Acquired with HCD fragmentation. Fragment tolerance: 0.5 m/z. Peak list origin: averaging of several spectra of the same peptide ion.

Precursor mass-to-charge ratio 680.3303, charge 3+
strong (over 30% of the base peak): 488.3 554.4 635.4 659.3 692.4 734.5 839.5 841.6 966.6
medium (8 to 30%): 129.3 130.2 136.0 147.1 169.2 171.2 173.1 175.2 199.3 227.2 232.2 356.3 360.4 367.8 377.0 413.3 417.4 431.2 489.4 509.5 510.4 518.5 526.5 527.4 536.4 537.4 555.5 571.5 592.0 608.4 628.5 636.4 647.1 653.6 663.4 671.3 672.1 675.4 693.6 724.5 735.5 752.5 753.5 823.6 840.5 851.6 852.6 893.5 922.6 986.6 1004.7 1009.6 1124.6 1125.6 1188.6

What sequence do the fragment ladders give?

With m/z 680.3303 and charge 3+, the precursor has a neutral mass of 2037.969 Da.

y series | from C-terminus | start H2O + H+ (19.018):
y1 175.2: +156.2 = R
y2 232.2: +57.0 = G
y3 360.4: +128.2 = K/Q
y4 431.2: +70.8 = A
y5 488.3: +57.1 = G
y6 635.4: +147.1 = F
y7 692.4: +57.0 = G
y8 839.5: +147.1 = F
y9 986.6: +147.1 = a mass that would fit F, or M(+15.99)
y11 1188.6: +202.0 = a gap that could be A + M, or C + V, or D + S, or T + T
Difference between MH+ and the last y ion: 850.4 = an open gap

b ions, from the N-terminus, starting at a proton (1.007):
b? 356.3: +355.3 = an open gap
b? 554.4: +198.1 = a gap that could be P + T, or V + V
b? 752.5: +198.1 = a gap that could be P + T, or V + V
b? 851.6: +99.1 = V
b? 966.6: +115.0 = D

The complement of y 986.6 lies 86.8 from b 966.6: S

The steps fix <355.3><198.1><198.1>VDS<147.1>FGFGA(K/Q)GR, where a mass stands for residues that they leave open.

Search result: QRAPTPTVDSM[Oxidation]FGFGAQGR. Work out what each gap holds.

355.3: QRA, 355.197 by calculation
198.1: PT, 198.100 by calculation
198.1: PT, 198.100 by calculation
147.1: M[Oxidation], 147.035 by calculation
Calculated mass 2037.969 Da; observed 2037.969 Da.

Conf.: firm
Peak labels:
mz,ion
175.2,y1
227.2,b4++
232.2,y2
356.3,b3
360.4,y3
377.0,b7++
413.3,y4-H2O
431.2,y4
488.3,y5
489.4,y5 13C
518.5,b10-H2O++
527.4,b10++
536.4,b5-H2O
554.4,b5
555.5,b5 13C
592.0,b11-H2O++
635.4,y6
636.4,y6 13C
675.4,y7-NH3
692.4,y7
693.6,y7 13C
724.5,a7
734.5,b7-H2O or y14-H2O++
752.5,b7
753.5,b7 13C
839.5,y8
851.6,b8
852.6,b8 13C
966.6,b9
986.6,y9
1188.6,y11